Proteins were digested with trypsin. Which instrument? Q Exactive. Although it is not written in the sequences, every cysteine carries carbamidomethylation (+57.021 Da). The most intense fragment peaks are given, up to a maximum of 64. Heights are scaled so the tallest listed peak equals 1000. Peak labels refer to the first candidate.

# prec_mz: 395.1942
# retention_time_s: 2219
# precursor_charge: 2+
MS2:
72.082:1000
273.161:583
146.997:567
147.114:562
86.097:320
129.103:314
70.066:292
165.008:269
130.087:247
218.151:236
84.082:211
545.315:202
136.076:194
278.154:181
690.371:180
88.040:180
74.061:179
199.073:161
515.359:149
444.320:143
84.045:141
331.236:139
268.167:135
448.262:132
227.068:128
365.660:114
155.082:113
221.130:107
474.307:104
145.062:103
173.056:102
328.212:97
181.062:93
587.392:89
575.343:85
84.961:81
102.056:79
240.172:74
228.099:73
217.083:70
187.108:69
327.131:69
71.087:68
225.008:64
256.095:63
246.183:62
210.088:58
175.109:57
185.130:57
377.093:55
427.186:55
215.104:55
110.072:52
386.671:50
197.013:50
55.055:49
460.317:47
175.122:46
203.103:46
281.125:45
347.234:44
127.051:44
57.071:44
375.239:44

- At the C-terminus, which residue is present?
  Lysine, written K.

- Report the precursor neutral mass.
  788.374 Da [(m/z − 1.00728) × 2].

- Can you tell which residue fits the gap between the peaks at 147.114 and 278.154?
  Difference 131.040, in line with methionine (M) (residue mass 131.040).

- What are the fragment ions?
  147.114 -> y1 +K, 278.154 -> y2 +M, 448.262 -> y4 +GI, 545.315 -> y5 +P, 273.161 -> y5^2, 129.103 -> y1-H2O, 130.087 -> y1-NH3, 227.068 -> b2-H2O, 102.056 -> a1, 217.083 -> a2, 268.167 -> internal-PGI, 70.066 -> imm. P, 84.045 -> imm. E-H2O, 84.082 -> imm. K-NH3, 86.097 -> imm. L/I, 88.040 -> imm. D

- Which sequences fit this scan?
  EDPGIMK, strong

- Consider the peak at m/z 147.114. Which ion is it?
  m/z 147.114 is identified as y1, representing the last residue (K), charge 1+.

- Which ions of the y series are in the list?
  y1, y2, y4 and y5.